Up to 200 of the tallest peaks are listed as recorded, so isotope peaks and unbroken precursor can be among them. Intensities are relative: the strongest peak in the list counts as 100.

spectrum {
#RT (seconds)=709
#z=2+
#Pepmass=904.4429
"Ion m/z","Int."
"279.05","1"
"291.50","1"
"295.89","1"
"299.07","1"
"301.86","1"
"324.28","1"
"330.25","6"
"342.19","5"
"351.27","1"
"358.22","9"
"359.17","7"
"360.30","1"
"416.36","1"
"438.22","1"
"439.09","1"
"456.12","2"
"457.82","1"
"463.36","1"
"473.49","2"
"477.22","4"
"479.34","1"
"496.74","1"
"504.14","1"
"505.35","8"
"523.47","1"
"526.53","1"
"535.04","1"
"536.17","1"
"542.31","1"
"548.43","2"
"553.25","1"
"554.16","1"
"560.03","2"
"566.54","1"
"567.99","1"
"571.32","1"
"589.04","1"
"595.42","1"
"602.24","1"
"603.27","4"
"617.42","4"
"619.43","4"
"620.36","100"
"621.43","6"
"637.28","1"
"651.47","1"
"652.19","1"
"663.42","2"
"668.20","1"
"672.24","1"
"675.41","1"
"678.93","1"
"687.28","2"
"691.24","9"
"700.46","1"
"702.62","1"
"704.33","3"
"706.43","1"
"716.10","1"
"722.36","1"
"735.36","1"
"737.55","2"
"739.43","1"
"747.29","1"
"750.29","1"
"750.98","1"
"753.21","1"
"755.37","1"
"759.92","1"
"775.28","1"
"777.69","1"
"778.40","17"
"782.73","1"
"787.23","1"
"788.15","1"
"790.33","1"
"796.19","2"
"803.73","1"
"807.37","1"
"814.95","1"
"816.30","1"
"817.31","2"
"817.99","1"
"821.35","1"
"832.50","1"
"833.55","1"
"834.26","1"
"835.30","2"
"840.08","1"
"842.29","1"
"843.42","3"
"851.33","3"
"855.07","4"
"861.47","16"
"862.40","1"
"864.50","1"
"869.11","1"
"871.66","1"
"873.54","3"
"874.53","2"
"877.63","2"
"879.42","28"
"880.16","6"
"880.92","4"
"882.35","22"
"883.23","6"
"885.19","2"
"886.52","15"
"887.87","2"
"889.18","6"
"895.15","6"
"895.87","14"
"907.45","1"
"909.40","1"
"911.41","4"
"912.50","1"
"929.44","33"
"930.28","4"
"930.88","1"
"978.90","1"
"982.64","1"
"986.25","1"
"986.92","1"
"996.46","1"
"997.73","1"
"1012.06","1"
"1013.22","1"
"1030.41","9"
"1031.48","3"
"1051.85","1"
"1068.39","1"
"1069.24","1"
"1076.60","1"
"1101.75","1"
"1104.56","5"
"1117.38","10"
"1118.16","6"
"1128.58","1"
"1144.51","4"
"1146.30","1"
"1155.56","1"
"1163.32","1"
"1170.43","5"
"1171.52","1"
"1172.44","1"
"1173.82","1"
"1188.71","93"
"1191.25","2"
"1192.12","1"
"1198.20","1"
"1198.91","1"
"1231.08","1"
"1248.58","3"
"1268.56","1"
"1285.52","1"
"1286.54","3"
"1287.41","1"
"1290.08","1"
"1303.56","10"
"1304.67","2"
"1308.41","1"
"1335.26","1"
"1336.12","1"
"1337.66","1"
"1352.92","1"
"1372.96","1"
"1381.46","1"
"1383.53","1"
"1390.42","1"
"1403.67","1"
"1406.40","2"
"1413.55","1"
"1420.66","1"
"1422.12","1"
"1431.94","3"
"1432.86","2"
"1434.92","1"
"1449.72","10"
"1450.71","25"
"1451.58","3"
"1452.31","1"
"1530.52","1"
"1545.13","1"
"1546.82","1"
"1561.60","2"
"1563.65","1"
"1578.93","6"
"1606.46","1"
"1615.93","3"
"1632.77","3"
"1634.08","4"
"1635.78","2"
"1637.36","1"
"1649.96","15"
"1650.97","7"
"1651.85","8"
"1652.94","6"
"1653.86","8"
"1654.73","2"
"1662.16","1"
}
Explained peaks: 359.17 y3 | 617.42 y6 | 704.33 y7 | 929.44 y9 | 1030.41 y10 | 1117.38 y11 | 1188.71 y12 | 1303.56 y13 | 1450.71 y14 | 358.22 b1 | 505.35 b2 | 620.36 b3 | 691.24 b4 | 778.40 b5 | 879.42 b6 | 1104.56 b8 | 1248.58 b10 | 1449.72 b12 | 342.19 y3-NH3 | 687.28 y7-NH3 | 911.41 y9-H2O | 1286.54 y13-NH3 | 603.27 b3-NH3 | 861.47 b6-H2O | 330.25 a1 | 477.22 a2 | 360.30 y3 13C | 621.43 b3 13C | 912.50 y9-H2O 13C | 930.28 y9 13C | 1031.48 y10 13C | 1287.41 y13-NH3 13C | 1304.67 y13 13C | 1451.58 y14 13C
Sequences that fit:
#1 [+229.1629]-QFDASTPQSGSNPSR [0.99]
Mods: a TMT 6/10/11-plex tag on the N-terminus
Elemental formula: C72[13C]4H119N22[15N]O28
Error: +0.7 ppm
Matched intensity: 60%
Bond coverage: 10 of 14
Species: Mus musculus
Precursor neutral mass: 1806.871 Da
Order not fixed by the main ion series: P7-Q8, S11-N12, P13-R15

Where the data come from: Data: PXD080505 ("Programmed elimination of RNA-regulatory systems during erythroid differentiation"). Organisms in this study: Homo sapiens and Mus musculus. The study asks how the CTLH (GID) ubiquitin ligase complex, directed by YPEL5, eliminates RNA-regulatory proteins during late erythropoiesis. These runs are the 12 basic reversed-phase fractions of one TMT-multiplexed proteomics experiment on sorted blood reticulocytes, apparently comparing mice deficient in UBE2H or MAEA (CTLH pathway components) with controls. Sample conditions: material: sorted blood reticulocytes; method: TMT multiplexed, SPS-MS3 with FAIMS; fraction: BPRP fraction 10. Enzyme used for proteolysis: trypsin. Fragmentation was carried out by CID. MS2 resolution: low (0.5 m/z tolerance).